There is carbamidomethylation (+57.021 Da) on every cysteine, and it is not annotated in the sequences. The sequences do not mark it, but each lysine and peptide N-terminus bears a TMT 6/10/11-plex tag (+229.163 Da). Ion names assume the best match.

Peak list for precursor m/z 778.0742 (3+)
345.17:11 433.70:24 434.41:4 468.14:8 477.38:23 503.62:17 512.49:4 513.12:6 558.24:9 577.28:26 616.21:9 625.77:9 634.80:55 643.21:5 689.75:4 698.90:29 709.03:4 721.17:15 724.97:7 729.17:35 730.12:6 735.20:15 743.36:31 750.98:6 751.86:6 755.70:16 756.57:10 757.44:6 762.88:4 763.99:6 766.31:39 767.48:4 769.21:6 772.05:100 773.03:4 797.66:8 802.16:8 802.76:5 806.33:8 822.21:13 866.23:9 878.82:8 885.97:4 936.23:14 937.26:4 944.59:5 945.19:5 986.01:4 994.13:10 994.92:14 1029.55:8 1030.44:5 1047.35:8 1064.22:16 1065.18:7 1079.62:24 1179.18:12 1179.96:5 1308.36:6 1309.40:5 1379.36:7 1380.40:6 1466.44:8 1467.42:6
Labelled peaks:
y3 +AVR 345.17
y5 +NV 558.24
y6 +Y 721.17
y7 +T 822.21
y8 +N 936.23
y9 +Q 1064.22
y10 +D 1179.18
y11 +E 1308.36
y12 +A 1379.36
y13 +S 1466.44
y14^2+ +H 802.16
b4 616.21
b5 +L 729.17
b6 +H 866.23
b6^2+ 433.70
b7^2+ +S 477.38
b9^2+ +AE 577.28
b10^2+ +D 634.80
b11^2+ +Q 698.90
b12^2+ +N 755.70
b13^2+ +T 806.33
b16^2+ +YNV 994.92
b18^2+ +AV 1079.62
y9-17 1047.35
b10-18^2+ 625.77
b14-18^2+ 878.82
b13-17^2+ or b13-18^2+ 797.66
p-18^3+ 772.05
b5 iso1 730.12
y8 iso1 937.26
y9 iso1 1065.18
y11 iso1 1309.40
y12 iso1 1380.40
y13 iso1 1467.42
Likeliest peptide: ATTLLHSAEDQNTYNVAVR, very strong
PTMs: only the fixed ones | Formula: C97[13C]4H163N28[15N]O34 | Calculated monoisotopic mass: 2331.2022 Da | Neutral mass: 2331.201 Da

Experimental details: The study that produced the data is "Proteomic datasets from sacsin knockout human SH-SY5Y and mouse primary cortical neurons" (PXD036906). Source species: Mus musculus. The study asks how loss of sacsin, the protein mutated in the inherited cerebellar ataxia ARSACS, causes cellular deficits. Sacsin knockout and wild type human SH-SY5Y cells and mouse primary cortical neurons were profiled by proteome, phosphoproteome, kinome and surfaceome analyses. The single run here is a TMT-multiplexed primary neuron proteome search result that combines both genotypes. Digested with trypsin. Peptide fragmentation: CID. Fragment m/z values are accurate only to about 0.5.